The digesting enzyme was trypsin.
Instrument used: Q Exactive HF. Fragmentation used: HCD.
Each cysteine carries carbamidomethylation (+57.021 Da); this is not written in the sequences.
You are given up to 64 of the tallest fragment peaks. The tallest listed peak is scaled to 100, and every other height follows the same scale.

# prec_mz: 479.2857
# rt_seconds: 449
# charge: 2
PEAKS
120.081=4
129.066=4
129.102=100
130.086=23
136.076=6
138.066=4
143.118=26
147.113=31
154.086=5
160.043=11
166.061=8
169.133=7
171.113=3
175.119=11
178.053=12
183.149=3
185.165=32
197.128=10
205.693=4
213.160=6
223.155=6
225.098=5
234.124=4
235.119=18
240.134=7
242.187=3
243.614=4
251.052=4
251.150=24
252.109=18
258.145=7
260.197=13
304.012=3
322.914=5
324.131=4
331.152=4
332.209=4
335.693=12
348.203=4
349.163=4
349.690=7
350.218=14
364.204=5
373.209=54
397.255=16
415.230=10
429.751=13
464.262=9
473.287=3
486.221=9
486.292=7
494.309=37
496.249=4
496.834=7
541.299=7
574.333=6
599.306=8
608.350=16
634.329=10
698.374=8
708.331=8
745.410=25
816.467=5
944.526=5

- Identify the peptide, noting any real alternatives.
    VLHNPHLK (0.99)

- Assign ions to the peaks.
  y1-H2O+ at 129.102 | y1-NH3+ at 130.086 | y1+ at 147.113 | a2+ at 185.165 | b2+ at 213.160 | LH-CO internal at 223.155 | PH internal at 235.119 | y2-H2O+ at 242.187 | LH internal at 251.150 | HN internal at 252.109 | y2+ at 260.197 | b3-H2O+ at 332.209 | PHL internal at 348.203 | HNP internal at 349.163 | b6++ at 349.690 | b3+ at 350.218 | y6++ at 373.209 | y3+ at 397.255 | y7++ at 429.751 | b4+ at 464.262 | HNPH internal at 486.221 | y4+ at 494.309 | y5+ at 608.350 | b6+ at 698.374 | y6+ at 745.410